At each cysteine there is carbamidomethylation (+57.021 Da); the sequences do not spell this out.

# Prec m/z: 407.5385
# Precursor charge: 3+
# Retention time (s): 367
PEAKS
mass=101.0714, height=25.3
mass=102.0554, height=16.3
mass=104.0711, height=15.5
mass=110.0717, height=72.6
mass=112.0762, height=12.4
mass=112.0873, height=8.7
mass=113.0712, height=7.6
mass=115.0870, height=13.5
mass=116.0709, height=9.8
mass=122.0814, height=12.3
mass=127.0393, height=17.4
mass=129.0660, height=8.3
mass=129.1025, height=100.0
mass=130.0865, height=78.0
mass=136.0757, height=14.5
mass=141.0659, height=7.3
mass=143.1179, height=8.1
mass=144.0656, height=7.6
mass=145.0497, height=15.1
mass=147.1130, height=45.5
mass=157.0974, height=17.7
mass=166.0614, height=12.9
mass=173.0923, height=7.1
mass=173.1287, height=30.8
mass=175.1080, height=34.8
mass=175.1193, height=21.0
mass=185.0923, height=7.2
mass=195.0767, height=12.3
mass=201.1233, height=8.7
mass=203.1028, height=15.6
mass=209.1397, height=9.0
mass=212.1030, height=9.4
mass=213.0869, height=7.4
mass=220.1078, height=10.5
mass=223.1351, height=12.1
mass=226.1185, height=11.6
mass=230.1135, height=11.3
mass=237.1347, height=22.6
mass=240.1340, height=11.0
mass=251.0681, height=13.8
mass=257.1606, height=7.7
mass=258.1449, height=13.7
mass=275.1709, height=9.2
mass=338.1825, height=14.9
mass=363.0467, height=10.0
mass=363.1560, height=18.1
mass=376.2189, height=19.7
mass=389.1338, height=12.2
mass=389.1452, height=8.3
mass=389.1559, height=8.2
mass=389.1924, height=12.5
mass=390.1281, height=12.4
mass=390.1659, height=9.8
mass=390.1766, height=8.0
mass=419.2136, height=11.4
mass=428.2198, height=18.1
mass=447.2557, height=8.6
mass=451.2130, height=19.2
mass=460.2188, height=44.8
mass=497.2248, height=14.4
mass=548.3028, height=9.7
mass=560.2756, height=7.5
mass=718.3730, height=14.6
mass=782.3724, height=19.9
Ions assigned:
| m/z | ion |
|---|---|
| 147.1130 | y1 +K |
| 275.1709 | y2 +Q |
| 376.2189 | y3 +T |
| 447.2557 | y4 +A |
| 548.3028 | y5 +T |
| 782.3724 | y7 +SM[Oxidation] |
| 460.2188 | y8 2+ +H |
| 560.2756 | y10 2+ +TV |
| 203.1028 | b2 +TT |
| 129.1025 | y1-H2O |
| 130.0865 | y1-NH3 |
| 257.1606 | y2-H2O |
| 258.1449 | y2-NH3 |
| 718.3730 | y7-CH4SO |
| 428.2198 | y8-CH4SO 2+ |
| 451.2130 | y8-H2O 2+ |
| 185.0923 | b2-H2O |
| 175.1080 | a2 |
| 338.1825 | int TVH |
| 101.0714 | imm. Q |
| 110.0717 | imm. H |
Peptide matches:
- TTVHSM[Oxidation]TATQK 0.99
Mods: oxidation on M6 | Molecular formula: C49H85N15O19S | Theoretical neutral mass: 1219.5867 Da | Precursor mass error: +5.7 ppm | Intensity explained: 53% | Precursor neutral mass: 1219.594 Da | Specificity: one end was not made by the enzyme | Order taken from the database: S5-M6

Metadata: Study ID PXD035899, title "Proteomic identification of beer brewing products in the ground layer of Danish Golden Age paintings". Conditions of this sample: material: painting ground layer (canvas). Proteolytic enzyme: trypsin. Spectra were acquired by HCD fragmentation; the instrument was Q Exactive HF.